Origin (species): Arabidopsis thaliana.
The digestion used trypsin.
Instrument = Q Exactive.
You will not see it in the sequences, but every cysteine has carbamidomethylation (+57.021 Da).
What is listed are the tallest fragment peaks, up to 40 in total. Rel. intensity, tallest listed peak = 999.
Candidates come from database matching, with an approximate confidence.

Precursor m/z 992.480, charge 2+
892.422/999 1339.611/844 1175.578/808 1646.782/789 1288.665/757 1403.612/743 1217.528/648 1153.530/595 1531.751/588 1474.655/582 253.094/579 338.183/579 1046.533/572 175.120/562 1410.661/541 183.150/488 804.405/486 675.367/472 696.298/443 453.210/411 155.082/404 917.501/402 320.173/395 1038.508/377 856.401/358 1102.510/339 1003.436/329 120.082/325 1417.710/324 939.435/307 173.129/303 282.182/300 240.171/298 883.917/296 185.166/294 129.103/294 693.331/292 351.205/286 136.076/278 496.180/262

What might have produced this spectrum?
SLHDNELEEIECLINR
ID confidence: confident

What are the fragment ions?
* 175.120 = y1 +R
* 675.367 = y5
* 804.405 = y6 +E
* 917.501 = y7 +I
* 1046.533 = y8 +E
* 1175.578 = y9 +E
* 1288.665 = y10 +L
* 1417.710 = y11 +E
* 1531.751 = y12 +N
* 1646.782 = y13 +D
* 892.422 = y14++ +H
* 338.183 = b3 +SLH
* 453.210 = b4 +D
* 696.298 = b6 +NE
* 883.917 = y14-NH3++
* 320.173 = b3-H2O
* 173.129 = a2
* 253.094 = int(HD)
* 496.180 = int(HDNE)

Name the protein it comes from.
Alanine--tRNA ligase, chloroplastic/mitochondrial (EMB86, Q9FFC7), residues 694 to 709 (other genes whose proteins hold it: 2).

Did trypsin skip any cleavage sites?
None.

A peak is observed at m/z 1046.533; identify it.
m/z 1046.533, ion y8, the last 8 residues (EIECLINR), charge 1+.